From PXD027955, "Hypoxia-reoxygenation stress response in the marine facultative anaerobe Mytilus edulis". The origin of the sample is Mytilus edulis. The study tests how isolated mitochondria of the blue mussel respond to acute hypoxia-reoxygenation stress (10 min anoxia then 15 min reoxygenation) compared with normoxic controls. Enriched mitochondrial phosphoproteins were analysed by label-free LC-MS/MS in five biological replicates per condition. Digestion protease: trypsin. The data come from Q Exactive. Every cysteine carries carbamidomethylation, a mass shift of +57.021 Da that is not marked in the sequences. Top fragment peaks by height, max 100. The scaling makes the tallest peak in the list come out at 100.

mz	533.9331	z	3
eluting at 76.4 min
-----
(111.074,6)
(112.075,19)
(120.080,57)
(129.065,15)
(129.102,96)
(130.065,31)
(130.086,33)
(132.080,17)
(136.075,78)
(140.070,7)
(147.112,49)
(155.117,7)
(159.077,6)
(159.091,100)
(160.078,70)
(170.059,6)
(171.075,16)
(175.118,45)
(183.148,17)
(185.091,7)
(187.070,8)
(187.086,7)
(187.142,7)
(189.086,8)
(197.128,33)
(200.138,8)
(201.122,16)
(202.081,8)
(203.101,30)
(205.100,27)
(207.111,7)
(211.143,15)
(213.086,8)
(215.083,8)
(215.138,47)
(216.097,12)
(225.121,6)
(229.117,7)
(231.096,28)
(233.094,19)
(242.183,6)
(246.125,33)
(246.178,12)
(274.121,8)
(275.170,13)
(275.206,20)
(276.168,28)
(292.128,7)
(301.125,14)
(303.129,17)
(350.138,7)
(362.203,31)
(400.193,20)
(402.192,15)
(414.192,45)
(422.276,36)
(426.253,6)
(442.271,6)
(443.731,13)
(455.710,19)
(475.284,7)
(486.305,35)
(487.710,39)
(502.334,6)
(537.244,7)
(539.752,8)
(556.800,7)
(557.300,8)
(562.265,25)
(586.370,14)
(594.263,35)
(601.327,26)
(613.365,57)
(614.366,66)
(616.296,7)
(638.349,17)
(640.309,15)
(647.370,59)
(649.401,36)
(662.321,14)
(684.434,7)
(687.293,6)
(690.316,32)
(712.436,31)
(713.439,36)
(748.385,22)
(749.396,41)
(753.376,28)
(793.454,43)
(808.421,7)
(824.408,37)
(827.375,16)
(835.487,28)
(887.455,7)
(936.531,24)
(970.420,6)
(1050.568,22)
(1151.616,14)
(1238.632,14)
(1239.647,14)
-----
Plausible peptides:
- MTESTNTWNIFKK - secure, 99%
Molecular formula: C71H110N18O22S; Calculated mass: 1598.7763 Da; Backbone bonds with an ion: 10 of 12; Source protein: Uncharacterized protein (MEDL_51380, A0A8S3UDI1); Taxon: Mytilus edulis; Order not shown by the fragments: M1-T2, N9-I10
Identified fragments:
120.080 immonium F
129.102 y1-H2O
130.086 y1-NH3
147.112 y1
159.091 immonium W
205.100 a2
215.083 b2-H2O
233.094 b2
275.206 y2
303.129 internal STN
422.276 y3
649.401 y5
835.487 y6
936.531 y7
1050.568 y8
1151.616 y9
1238.632 y10